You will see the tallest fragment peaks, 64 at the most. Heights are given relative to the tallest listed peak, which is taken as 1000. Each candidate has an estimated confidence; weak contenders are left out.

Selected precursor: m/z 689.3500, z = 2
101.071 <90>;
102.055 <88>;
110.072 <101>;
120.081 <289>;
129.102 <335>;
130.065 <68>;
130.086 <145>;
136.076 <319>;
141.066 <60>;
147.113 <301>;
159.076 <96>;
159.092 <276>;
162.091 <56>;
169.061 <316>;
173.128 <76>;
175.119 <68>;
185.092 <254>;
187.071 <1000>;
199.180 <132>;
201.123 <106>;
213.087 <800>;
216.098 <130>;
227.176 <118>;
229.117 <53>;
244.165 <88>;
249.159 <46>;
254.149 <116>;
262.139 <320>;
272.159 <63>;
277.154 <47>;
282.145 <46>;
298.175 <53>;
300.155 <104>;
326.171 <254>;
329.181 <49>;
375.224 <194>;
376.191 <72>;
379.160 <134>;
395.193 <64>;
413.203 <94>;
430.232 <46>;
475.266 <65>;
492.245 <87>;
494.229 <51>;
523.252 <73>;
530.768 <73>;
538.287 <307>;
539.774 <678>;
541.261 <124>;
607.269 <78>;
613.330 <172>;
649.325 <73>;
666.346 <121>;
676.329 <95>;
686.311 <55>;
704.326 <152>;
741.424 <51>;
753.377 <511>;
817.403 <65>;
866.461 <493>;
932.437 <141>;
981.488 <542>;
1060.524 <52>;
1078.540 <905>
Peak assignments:
immonium Q	101.071
a1	102.055
y1-H2O	129.102
y1-NH3	130.086
immonium Y	136.076
y1	147.113
a2	159.076
b2-H2O	169.061
int LS-CO	173.128
int PD-CO	185.092
b2	187.071
int LS	201.123
int PD	213.087
int SQ	216.098
int DL	229.117
int YL-CO	249.159
y2	262.139
a3	272.159
int YL	277.154
b3-H2O	282.145
b3	300.155
int LPD	326.171
int LSQ	329.181
y3	375.224
int SQY	379.160
int PDLS	413.203
int LSQY	492.245
b5-H2O	494.229
y9-H2O²⁺	530.768
y4	538.287
y9²⁺	539.774
int PDLSQ	541.261
y5-NH3	649.325
y5	666.346
int PDLSQY	704.326
y6	753.377
y7	866.461
y8	981.488
y9-H2O	1060.524
y9	1078.540
Peptide: EGLPDLSQYLDK
Assignment confidence: 99%
PTMs: none
Molecular formula: C61H96N14O22
Monoisotopic mass: 1376.6824 Da
Intensity explained: 80%
Source protein: Eukaryotic translation elongation factor 2 (eEF2, P13060)
Position in protein: 832-843
Observed mass: 1376.685 Da
Order not shown by the fragments: E1-G2

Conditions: Sample organism: Drosophila melanogaster. Protein digestion was performed with trypsin. The instrument in this experiment was Q Exactive; ions were fragmented by HCD.